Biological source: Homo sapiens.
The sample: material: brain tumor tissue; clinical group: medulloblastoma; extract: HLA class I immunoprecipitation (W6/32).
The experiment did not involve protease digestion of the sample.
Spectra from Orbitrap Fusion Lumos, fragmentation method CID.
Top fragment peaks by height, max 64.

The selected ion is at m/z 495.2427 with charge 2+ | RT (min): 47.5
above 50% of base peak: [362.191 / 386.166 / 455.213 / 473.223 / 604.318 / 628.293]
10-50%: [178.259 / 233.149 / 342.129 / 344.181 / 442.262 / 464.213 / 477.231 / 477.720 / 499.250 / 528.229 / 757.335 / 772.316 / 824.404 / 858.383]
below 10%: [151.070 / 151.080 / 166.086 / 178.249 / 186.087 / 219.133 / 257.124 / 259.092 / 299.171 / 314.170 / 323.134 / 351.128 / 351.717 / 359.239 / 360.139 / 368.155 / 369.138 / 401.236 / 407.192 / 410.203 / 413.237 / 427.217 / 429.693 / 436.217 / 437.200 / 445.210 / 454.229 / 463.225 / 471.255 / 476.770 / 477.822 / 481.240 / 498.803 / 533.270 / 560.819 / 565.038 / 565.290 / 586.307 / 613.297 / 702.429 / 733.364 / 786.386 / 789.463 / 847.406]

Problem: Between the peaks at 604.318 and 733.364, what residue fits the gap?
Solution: The match is glutamate (E): gap 129.046, residue mass 129.043.

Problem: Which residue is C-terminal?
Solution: Leucine or isoleucine, symbol L/I.

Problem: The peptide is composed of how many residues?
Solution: 9 amino acid residues.

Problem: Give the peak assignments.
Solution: {"233.149": "y(2)", "362.191": "y(3)", "604.318": "y(5)", "733.364": "y(6)", "186.087": "b(2)", "257.124": "b(3)", "386.166": "b(4)", "499.250": "b(5)", "628.293": "b(6)", "757.335": "b(7)", "858.383": "b(8)", "344.181": "y(3)-H2O", "473.223": "y(4)-H2O", "586.307": "y(5)-H2O", "786.386": "y(7)-H2O", "368.155": "b(4)-H2O", "369.138": "b(4)-NH3", "481.240": "b(5)-H2O", "471.255": "a(5)", "259.092": "internal-EE", "314.170": "internal-AEI", "342.129": "internal-EET-H2O", "360.139": "internal-EET"}

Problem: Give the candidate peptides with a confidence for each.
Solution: GQAEIEETL (confident)

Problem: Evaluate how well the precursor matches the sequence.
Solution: That is an error of -0.5 ppm, since the calculated m/z is 495.2429.

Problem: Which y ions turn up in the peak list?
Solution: y2, y3, y5 and y6.